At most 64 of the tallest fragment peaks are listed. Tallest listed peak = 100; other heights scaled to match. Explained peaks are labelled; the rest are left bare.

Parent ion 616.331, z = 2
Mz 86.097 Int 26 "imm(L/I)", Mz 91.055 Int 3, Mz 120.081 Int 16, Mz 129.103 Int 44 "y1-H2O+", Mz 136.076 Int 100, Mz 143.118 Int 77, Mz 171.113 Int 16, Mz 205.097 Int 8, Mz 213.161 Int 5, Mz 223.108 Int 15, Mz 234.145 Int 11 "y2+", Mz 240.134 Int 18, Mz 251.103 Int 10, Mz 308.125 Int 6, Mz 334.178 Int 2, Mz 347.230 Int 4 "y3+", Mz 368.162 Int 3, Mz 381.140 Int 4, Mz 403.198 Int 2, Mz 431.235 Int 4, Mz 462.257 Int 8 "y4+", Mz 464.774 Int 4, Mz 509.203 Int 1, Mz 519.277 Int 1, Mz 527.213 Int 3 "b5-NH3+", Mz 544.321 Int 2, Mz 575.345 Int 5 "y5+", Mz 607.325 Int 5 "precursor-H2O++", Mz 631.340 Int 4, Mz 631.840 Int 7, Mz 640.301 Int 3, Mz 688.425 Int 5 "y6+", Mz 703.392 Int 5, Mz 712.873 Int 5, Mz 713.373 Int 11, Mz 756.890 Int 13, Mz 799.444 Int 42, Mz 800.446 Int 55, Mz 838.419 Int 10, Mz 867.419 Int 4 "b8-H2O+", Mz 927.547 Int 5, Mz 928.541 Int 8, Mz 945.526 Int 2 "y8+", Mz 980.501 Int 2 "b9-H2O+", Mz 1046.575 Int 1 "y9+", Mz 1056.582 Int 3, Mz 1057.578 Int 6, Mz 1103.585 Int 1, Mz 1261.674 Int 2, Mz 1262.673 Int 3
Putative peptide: QGTEQLIDISK
Reliability: 0.99
PTMs: none; Elemental formula: C52H90N14O20; Bond coverage: 7 of 10; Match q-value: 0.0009
Apparently also in the isolation window: GIYSYGFEKPSAIQQR (3+, m/z 615.32): b2+ 171.113, b3+ 334.178, y3+ 431.235, y4+ 544.321, y7+ 799.444, y9+ 1056.582

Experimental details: The analysed material came from Plasmodium falciparum 3D7. The study identifies proteins associated with var virulence gene regulatory elements in Plasmodium falciparum by targeting a tagged, catalytically inactive Cas9 to var promoters or introns, cross-linking, and immunoprecipitating chromatin for label-free proteomics. A non-targeted dCas9 strain served as background control, with replicate immunoprecipitations per strain. The sample: strain: 3D7. Protease for the digest: trypsin. Spectra were recorded on Q Exactive HF-X using HCD fragmentation.